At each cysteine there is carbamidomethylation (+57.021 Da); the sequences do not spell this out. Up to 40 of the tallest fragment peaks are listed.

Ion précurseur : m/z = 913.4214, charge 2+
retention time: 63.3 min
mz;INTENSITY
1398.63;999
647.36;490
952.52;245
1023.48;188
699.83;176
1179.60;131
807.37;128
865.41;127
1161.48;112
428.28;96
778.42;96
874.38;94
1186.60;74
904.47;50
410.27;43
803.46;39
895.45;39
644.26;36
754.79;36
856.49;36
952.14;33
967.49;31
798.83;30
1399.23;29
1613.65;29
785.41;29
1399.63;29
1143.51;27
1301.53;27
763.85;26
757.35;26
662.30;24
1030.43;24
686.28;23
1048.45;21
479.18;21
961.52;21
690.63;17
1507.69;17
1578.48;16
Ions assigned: 479.18 is y4+ | 647.36 is y6+ | 778.42 is y7+ | 865.41 is y8+ | 952.52 is y9+ | 1023.48 is y10+ | 1186.60 is y11+ | 1301.53 is y12+ | 1398.63 is y13+ | 699.83 is y13++ | 763.85 is y14++ | 1613.65 is y15+ | 807.37 is y15++ | 428.28 is b4+ | 803.46 is b7+ | 874.38 is b8+ | 961.52 is b9+ | 1048.45 is b10+ | 1179.60 is b11+ | 1507.69 is b14+ | 410.27 is b4-H2O+ | 785.41 is b7-H2O+ | 856.49 is b8-H2O+ | 1030.43 is b10-H2O+ | 1161.48 is b11-H2O+ | 904.47 is p-H2O++
Possible identities:
#1 LVSQPDYASSMPACATK (99%)
Theoretical neutral mass: 1824.8386 Da
Explained intensity: 89%
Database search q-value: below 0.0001
Source protein: Mitochondrial phosphate carrier protein (AB1Y20_000962, A0AB34K9N9)
Species: Prymnesium parvum
Precursor neutral mass: 1824.828 Da

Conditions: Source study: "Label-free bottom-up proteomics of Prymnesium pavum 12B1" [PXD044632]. The sample is from Prymnesium parvum. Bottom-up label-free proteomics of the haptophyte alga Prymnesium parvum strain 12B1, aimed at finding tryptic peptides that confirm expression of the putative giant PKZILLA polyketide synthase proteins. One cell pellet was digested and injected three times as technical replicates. Conditions of this sample: strain: 12B1; material: lyophilized cell pellet; extract: tryptic peptides (urea/SDS lysate). Digestion enzyme: trypsin. Spectra were acquired by CID fragmentation; the instrument was Orbitrap Fusion. Fragment masses are of low resolution, good to about 0.5 m/z.